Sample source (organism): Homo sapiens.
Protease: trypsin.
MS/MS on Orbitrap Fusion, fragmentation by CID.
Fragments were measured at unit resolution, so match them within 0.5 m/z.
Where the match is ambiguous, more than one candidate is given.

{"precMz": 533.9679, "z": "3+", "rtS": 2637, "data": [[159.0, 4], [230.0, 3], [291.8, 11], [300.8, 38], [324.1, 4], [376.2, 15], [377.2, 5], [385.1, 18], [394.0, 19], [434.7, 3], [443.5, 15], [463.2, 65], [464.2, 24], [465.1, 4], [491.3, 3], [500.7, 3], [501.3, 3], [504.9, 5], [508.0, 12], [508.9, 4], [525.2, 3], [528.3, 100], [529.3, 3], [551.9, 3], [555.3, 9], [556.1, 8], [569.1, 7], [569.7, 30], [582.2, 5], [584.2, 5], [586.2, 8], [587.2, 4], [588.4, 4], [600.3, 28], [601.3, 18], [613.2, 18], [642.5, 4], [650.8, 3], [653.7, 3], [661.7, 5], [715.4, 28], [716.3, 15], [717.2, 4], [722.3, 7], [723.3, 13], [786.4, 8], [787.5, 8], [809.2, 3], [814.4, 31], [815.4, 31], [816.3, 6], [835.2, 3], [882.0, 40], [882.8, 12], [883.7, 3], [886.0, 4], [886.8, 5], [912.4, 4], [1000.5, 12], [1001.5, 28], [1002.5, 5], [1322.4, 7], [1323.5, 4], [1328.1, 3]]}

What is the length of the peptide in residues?
A total of 10 residues.

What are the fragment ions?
[(159.0, "Imm-W"), (300.8, "y3²⁺"), (376.2, "y1"), (377.2, "y1 iso1"), (394.0, "y4²⁺"), (443.5, "y5²⁺"), (463.2, "y2"), (464.2, "y2 iso1"), (500.7, "b7²⁺"), (508.0, "y6²⁺"), (528.3, "precursor-H2O³⁺"), (569.7, "b8²⁺"), (582.2, "y3-H2O"), (586.2, "b4"), (587.2, "b4 iso1"), (600.3, "y3"), (613.2, "b9²⁺"), (650.8, "y9²⁺"), (715.4, "b5"), (716.3, "b5 iso1"), (786.4, "y4"), (814.4, "b6"), (1000.5, "b7")]

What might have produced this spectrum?
(tmt)-AVGEEVWHSK(tmt) (prob. 99%)

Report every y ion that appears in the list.
y1, y2, y3, y4, y5, y6 and y9.

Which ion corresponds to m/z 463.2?
The peak at m/z 463.2 is the ion y2, which here means the last 2 residues (SK), charge 1+.